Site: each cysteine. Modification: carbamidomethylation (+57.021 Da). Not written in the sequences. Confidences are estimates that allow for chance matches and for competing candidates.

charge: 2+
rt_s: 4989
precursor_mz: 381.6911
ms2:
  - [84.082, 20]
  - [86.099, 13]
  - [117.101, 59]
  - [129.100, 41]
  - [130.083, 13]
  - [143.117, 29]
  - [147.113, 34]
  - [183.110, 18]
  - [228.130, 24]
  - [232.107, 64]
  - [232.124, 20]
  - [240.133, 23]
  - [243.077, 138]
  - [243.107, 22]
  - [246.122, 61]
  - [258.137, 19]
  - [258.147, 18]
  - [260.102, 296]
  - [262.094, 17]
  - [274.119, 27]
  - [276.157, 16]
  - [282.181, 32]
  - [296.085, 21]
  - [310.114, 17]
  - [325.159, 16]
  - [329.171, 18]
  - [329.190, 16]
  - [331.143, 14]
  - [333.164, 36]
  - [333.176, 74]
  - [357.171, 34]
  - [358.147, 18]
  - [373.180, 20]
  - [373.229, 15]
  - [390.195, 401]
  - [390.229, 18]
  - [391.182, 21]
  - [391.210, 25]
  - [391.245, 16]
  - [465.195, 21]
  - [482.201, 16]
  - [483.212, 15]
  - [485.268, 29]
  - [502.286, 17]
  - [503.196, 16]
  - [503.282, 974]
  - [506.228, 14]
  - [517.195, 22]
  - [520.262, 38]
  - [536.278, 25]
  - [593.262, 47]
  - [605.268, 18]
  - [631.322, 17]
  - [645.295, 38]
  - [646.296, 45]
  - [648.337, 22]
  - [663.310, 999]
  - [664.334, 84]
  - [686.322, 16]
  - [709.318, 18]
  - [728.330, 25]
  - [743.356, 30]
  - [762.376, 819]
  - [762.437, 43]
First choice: VCIGGEK - 99%
Molecular formula: C31H55N9O11S
Calculated monoisotopic mass: 761.3742 Da
Mass error: -8.6 ppm
Explained intensity: 74%
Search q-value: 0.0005
Order not fixed by the main ion series: none
Fragment annotation:
* 84.082 = imm. K-17
* 147.113 = y1
* 258.147 = y2-18
* 260.102 = b2
* 274.119 = internal-CI
* 276.157 = y2
* 331.143 = internal-CIG
* 333.176 = y3
* 373.180 = precursor-17(2+)
* 390.195 = y4
* 485.268 = y5-18
* 503.282 = y5
* 645.295 = y6-18
* 646.296 = y6-17
* 663.310 = y6
* 762.376 = precursor

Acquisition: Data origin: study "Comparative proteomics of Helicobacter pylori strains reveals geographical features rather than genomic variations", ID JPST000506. Sample details: organism: Helicobacter pylori. The protein sample was treated with trypsin for digestion.